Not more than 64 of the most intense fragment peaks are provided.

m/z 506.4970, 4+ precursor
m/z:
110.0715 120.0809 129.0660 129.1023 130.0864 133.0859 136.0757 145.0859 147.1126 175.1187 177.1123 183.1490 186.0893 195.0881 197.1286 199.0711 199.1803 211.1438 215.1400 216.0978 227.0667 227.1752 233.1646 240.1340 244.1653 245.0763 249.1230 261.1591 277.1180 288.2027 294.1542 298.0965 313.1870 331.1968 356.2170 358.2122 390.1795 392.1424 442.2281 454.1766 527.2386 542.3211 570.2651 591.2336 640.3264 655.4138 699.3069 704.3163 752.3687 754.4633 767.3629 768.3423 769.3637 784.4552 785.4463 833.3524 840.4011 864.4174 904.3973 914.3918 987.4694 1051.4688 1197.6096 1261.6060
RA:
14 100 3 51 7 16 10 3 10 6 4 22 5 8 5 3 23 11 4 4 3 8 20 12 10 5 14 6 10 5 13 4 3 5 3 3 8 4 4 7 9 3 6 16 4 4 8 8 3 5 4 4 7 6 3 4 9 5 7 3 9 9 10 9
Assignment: IFEDEKPIFAEIHC[Carbamidomethyl]M[Oxidation]K [confident]
Modifications: carbamidomethylation on C14 and oxidation on M15 | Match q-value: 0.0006 | Stretches of unproven order: I1-F2, E3-K6, P7-I8, C14-M15
Peak annotations:
120.0809 immonium F
129.1023 y1-H2O
233.1646 a2
591.2336 y4
110.0715 immonium H
147.1126 y1
1197.6096 y10-CH4SO
277.1180 y2-NH3
840.4011 y7-CH4SO
987.4694 y8-CH4SO
1051.4688 y8
527.2386 y4-CH4SO
1261.6060 y10
390.1795 y3-CH4SO
704.3163 y5
769.3637 y6-CH4SO
454.1766 y3
130.0864 y1-NH3
904.3973 y7
261.1591 b2
392.1424 internal FED
833.3524 y6
358.2122 internal PIF

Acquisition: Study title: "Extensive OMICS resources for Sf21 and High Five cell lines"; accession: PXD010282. Species listed for the study: Spodoptera frugiperda and Trichoplusia ni. Conditions of this sample: strain: Sf21; material: cells; extract: tryptic peptides, high pH reversed-phase prefractionated; method: MaxQuant Andromeda peak list, HCD FTMS. Digested with trypsin. Where isotope peaks gave a fragment's charge, it was converted to its singly charged m/z.